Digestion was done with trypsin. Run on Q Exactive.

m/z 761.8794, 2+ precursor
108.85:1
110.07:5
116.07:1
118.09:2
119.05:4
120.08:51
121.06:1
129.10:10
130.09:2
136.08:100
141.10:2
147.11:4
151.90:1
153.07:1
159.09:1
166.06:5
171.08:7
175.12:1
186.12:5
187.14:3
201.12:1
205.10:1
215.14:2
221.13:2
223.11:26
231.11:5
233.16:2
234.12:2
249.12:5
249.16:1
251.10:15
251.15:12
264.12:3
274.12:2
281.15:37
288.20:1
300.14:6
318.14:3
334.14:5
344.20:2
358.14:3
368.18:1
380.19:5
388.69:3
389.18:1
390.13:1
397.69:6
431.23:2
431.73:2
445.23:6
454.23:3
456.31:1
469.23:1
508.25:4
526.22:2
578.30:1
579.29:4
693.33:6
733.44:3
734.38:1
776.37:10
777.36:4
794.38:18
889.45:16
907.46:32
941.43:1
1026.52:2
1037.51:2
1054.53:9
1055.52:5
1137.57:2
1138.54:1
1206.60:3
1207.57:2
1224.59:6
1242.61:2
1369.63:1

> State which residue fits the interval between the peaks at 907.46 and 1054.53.
Observed difference: 147.07. Matching residue: phenylalanine (F). Residue mass: 147.07.

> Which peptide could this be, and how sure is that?
  IHEQANTLFTSYV: 99%

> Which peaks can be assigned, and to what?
[(110.07, "immonium H"), (118.09, "y1"), (120.08, "immonium F"), (136.08, "immonium Y"), (187.14, "int TL-CO"), (215.14, "int TL"), (221.13, "int FT-CO"), (223.11, "int SY-CO"), (231.11, "int FT-H2O"), (249.12, "int FT"), (251.10, "int SY"), (251.15, "b2"), (281.15, "y2"), (368.18, "y3"), (380.19, "b3"), (388.69, "b7-H2O++"), (389.18, "b7-NH3++"), (397.69, "b7++"), (445.23, "b8-H2O++"), (454.23, "b8++"), (469.23, "y4"), (508.25, "b4"), (578.30, "b10++"), (579.29, "b5"), (693.33, "b6"), (776.37, "b7-H2O"), (777.36, "b7-NH3"), (794.38, "b7"), (889.45, "b8-H2O"), (907.46, "b8"), (1037.51, "b9-NH3"), (1054.53, "b9"), (1137.57, "b10-H2O"), (1138.54, "b10-NH3"), (1224.59, "b11-H2O"), (1242.61, "b11")]